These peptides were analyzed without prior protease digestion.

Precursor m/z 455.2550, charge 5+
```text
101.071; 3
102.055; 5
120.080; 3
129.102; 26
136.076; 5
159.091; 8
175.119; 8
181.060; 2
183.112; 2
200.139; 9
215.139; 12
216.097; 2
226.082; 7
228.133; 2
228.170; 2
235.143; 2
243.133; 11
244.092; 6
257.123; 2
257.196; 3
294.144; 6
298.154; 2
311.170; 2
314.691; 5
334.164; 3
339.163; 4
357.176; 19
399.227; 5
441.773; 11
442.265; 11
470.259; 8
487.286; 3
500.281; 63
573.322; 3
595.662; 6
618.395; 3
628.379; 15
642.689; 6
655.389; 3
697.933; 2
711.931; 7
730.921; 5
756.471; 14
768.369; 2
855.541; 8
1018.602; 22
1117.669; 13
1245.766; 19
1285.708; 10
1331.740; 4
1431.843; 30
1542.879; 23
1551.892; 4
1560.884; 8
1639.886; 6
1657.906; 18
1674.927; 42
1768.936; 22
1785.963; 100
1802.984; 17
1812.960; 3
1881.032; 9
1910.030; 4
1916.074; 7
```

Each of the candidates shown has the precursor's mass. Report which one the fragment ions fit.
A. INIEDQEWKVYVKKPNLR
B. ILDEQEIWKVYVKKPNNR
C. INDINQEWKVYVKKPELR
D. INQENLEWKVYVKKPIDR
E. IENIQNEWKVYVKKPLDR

The answer is E, IENIQNEWKVYVKKPLDR. Ion matches (b and y): 4 for A, 4 for B, 2 for C, 12 for D and 17 for E.

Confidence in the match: 0.99
Peaks accounted for: immonium Q = 101.071, immonium E = 102.055, immonium Y = 136.076, immonium W = 159.091, y1 = 175.119, internal NI-CO = 200.139, a2 = 215.139, internal EN-CO = 216.097, internal EN-H2O = 226.082, internal NI = 228.133, internal KV = 228.170, b2 = 243.133, internal EN = 244.092, internal KK = 257.196, y5^2 = 314.691, b3-H2O = 339.163, b3 = 357.176, a4 = 442.265, b4 = 470.259, y4 = 500.281, y5 = 628.379, y6 = 756.471, y7 = 855.541, y8 = 1018.602, y9 = 1117.669, y10 = 1245.766, y11 = 1431.843, y12-H2O = 1542.879, y12 = 1560.884, y13-NH3 = 1657.906, y13 = 1674.927, y14-NH3 = 1785.963, y14 = 1802.984, y15 = 1916.074